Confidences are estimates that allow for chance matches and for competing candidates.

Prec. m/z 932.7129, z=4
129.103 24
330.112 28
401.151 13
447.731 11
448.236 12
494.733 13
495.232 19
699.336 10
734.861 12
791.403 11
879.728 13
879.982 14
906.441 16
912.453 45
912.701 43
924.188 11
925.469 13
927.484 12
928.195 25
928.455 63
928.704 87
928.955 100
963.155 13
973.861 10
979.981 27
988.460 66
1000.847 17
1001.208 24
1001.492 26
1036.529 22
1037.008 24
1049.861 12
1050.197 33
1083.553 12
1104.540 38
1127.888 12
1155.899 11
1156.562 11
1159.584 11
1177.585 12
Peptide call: QAM(ox)AYM(ox)LDEDTVKKLFETIAPQYDGRQGGYTR, strong
Modified residues: oxidation on M3 and oxidation on M6; Chemical formula: C162H251N43O54S2; Mass error: +15.2 ppm; Matched intensity: 56%; Backbone bonds with an ion: 11 of 31; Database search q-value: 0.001; Protein's organism: Acididesulfobacillus acetoxydans
Fragment matches:
928.96 prec-NH3^4 13C2
928.70 prec-NH3^4 13C
928.46 prec-NH3^4
1050.20 y27^3 13C
330.11 b3-NH3
979.98 y17^2
928.20 prec-H2O^4
1036.53 y18^2
495.23 internal AYM(ox)L
1000.85 y26^3
906.44 y16^2
963.16 y25^3
401.15 b4-NH3
448.24 y8^2 13C
1127.89 y29^3
734.86 y13^2
1049.86 y27^3
447.73 y8^2
791.40 y14^2
699.34 y12^2

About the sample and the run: The sample derives from Acididesulfobacillus acetoxydans. The sample: strain: DSM 29876; material: cells; medium: anoxic basal medium with glycerol and yeast extract; time: mid-exponential phase; treatment: sulfate as electron acceptor (20 mM sulfate). Proteins were cut into peptides with trypsin. Recorded with HCD fragmentation (instrument: Orbitrap Exploris 480).